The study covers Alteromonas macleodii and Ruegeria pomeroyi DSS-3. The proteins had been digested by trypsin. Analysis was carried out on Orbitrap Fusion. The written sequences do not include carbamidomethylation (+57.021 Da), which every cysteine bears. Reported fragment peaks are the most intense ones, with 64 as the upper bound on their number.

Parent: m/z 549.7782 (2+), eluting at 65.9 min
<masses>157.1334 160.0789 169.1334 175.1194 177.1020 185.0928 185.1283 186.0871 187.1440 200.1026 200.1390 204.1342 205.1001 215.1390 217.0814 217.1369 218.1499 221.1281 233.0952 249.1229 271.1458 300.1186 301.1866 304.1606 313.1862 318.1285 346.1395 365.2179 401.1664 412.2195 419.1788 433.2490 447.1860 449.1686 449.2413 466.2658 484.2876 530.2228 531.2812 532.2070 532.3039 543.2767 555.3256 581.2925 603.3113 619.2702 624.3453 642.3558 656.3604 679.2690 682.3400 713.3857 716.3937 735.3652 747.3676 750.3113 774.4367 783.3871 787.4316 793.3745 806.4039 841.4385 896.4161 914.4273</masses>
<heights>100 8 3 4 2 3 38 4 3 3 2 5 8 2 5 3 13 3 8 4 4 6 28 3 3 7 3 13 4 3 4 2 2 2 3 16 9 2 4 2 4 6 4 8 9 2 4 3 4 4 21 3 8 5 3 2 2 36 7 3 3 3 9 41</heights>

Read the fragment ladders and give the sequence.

Neutral precursor mass: 1097.542 Da, from m/z 549.7782 at charge 2+.

y series, read from the C-terminus, starting from water plus a proton (19.018):
y2 218.1499: +199.1321 = possibly A + K (order not shown)
y3 365.2179: +147.0680 = F
y4 466.2658: +101.0479 = T
y5 581.2925: +115.0267 = D
y6 682.3400: +101.0475 = T
y7 783.3871: +101.0471 = T
y8 914.4273: +131.0402 = M
Going from the last y ion to the whole peptide (MH+): 184.12 = possibly A + L/I (order not shown)

The steps fix {184.12}MTTDTF{199.1321}, where a mass stands for residues that they leave open.

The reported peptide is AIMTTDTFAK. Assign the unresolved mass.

184.12 = AI (calculated 184.121)
199.1321 = AK (calculated 199.132)
Its calculated mass is 1097.543 Da, and the precursor gives 1097.542.

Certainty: very strong, 99%
Labelled peaks: {"218.1499": "y(2)", "365.2179": "y(3)", "466.2658": "y(4)", "581.2925": "y(5)", "682.3400": "y(6)", "783.3871": "y(7)", "914.4273": "y(8)", "185.1283": "b(2)", "200.1390": "y(2)-H2O", "449.2413": "y(4)-NH3", "896.4161": "y(8)-H2O", "157.1334": "a(2)", "205.1001": "MT-CO internal", "217.0814": "TD internal", "221.1281": "TF-CO internal", "233.0952": "MT internal", "249.1229": "TF internal", "300.1186": "TTD-H2O internal", "318.1285": "TTD internal", "419.1788": "TTDT internal", "449.1686": "MTTD internal"}
Looks chimeric with: KEGVELGQAGFTEPGK (3+, m/z 549.62): y(2) 204.1342, y(3) 301.1866, b(5) 543.2767, b(6) 656.3604, b(7) 713.3857, y(7) 735.3652, y(8) 806.4039, b(8) 841.4385